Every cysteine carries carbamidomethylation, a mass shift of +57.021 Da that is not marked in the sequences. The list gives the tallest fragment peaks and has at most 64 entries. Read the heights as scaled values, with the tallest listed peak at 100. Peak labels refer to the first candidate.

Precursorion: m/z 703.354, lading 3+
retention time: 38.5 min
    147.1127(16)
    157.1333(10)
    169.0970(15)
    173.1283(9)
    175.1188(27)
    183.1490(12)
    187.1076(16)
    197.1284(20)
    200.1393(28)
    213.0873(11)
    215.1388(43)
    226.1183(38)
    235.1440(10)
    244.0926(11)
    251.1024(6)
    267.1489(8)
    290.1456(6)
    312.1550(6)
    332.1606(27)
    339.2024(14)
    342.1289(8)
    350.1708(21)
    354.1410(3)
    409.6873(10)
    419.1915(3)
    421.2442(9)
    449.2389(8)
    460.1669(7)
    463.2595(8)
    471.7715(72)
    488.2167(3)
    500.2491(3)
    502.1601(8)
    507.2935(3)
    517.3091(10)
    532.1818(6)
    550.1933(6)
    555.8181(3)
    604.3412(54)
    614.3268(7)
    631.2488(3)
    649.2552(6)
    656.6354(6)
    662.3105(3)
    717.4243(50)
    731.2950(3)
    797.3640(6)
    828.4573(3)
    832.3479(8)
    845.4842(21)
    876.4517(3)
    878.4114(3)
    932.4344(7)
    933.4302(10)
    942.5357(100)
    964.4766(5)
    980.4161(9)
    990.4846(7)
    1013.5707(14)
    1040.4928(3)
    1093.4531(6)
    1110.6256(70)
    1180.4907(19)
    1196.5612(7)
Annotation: y1 +R = 175.1188, y4 +TQI = 517.3091, y5 +S = 604.3412, y6 +L = 717.4243, y7 +Q = 845.4842, y8 +P = 942.5357, y8++ = 471.7715, y9 +A = 1013.5707, y9++ = 507.2935, y10 +P = 1110.6256, y10++ = 555.8181, b2 +VS = 187.1076, b3 +Y = 350.1708, b4 +V = 449.2389, y7-NH3 = 828.4573, y8-NH3++ = 463.2595, b2-H2O = 169.0970, b3-H2O = 332.1606, b7-H2O = 662.3105, b10-H2O = 980.4161, a4 = 421.2442, int. PQ = 226.1183, int. SY = 251.1024, int. PQL = 339.2024
Proposed sequence: VSYVSSGSCAPAPQLSTQIR 0.99
Formula: C89H146N26O31S
Intensity explained: 63%
From protein: Keratin 36 (KRT36, A0A452FUX2)
Protein positions: 419-438
Protein's organism: Capra hircus
Measured neutral mass: 2107.040 Da
Residues the ladder does not order: V1-S2, S5-A10, T17-I19

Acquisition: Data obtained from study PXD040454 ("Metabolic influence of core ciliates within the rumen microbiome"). The sample material stems from Capra hircus. Sample conditions: material: rumen fluid. enzyme=trypsin. Acquisition was done on Q Exactive HF.